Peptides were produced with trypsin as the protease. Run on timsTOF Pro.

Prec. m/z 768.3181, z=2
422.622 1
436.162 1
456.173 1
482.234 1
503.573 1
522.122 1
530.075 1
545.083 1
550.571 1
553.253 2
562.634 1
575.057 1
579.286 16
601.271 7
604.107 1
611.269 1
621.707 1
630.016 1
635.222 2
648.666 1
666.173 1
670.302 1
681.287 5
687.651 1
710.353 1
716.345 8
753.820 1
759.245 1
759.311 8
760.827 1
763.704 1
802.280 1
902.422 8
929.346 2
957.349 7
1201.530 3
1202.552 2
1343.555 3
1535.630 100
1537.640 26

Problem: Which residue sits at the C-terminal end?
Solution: Arginine (R).

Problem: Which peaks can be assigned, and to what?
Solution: 482.234 = y4; 579.286 = y5 +P; 716.345 = y6 +H; 902.422 = y7 +W; 1201.530 = y10 +PSD; 601.271 = y10++; 681.287 = y11++ +C[Carbamidomethyl]; 957.349 = b8; 1343.555 = y11-H2O; 802.280 = b7-H2O; 759.311 = parent-H2O++; 1535.630 = parent

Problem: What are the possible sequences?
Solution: SSC[Carbamidomethyl]PSDWHPYGSR
Confidence: 99%